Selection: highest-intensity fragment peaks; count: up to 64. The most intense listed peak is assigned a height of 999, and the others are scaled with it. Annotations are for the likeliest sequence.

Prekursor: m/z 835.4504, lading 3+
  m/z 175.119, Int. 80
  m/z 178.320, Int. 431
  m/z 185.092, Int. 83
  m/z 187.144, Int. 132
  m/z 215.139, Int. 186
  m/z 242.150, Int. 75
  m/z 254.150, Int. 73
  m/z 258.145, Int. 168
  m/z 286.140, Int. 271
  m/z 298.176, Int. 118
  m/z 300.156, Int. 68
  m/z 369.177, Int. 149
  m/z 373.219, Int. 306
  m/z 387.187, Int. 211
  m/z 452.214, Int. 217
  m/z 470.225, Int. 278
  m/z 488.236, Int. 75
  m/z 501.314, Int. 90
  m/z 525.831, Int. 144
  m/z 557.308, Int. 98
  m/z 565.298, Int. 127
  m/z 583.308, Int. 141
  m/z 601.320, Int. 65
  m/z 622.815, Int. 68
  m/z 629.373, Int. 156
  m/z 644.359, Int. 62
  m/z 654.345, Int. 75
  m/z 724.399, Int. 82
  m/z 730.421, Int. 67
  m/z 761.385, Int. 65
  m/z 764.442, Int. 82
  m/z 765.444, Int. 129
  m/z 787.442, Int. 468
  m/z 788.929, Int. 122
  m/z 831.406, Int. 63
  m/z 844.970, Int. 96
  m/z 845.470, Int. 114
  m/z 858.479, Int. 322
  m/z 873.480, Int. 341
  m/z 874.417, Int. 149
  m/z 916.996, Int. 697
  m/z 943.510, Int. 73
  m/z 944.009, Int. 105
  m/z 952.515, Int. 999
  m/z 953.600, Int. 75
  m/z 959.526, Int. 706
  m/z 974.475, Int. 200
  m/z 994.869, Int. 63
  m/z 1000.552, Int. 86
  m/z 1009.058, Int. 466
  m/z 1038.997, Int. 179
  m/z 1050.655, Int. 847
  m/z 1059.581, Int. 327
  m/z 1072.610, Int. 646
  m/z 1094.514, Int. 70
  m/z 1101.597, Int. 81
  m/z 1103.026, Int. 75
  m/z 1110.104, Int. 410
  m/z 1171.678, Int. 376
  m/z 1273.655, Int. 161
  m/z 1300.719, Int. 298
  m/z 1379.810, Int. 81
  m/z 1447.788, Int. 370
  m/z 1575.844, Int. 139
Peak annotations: y1 at 175.12, y3 at 373.22, y4 at 501.31, y6 at 629.37, y7 at 730.42, y8 at 787.44, y9 at 858.48, y10 at 959.53, y11 at 1072.61, y12 at 1171.68, y13 at 1300.72, y14 at 1447.79, y14++ at 724.40, y15 at 1575.84, y16++ at 844.97, y17++ at 873.48, y18++ at 917.00, y19++ at 952.52, y20++ at 1009.06, y21++ at 1059.58, y22++ at 1110.10, b3 at 286.14, b4 at 387.19, b5 at 488.24, b6 at 601.32, y19-H2O++ at 943.51, y19-NH3++ at 944.01, y20-NH3++ at 1000.55, y22-NH3++ at 1101.60, b4-H2O at 369.18, b5-H2O at 470.23, b6-H2O at 583.31, b7-H2O at 654.35, a3 at 258.15, internal IT-CO at 187.14, internal IT at 215.14, internal LQ at 242.15, y16++ 13C at 845.47
Peptide candidates:
1. DGITTLASGLQFEVLTAGTGAKPTR: 99%
Molecular formula: C109H182N30O37 | Theoretical neutral mass: 2503.3282 Da | Share of listed intensity explained: 72% | Backbone bonds with an ion: 20 of 24 | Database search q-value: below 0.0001 | Precursor neutral mass: 2503.329 Da | Order taken from the database: D1-I3, G20-A21, P23-T24

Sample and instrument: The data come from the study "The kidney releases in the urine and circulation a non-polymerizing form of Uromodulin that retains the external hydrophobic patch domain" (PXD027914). The sample: organism: Homo sapiens; method: Orbitrap Fusion Lumos, trypsin digest, EThcD. Digestion of the proteins employed trypsin. Ions fragmented via HCD.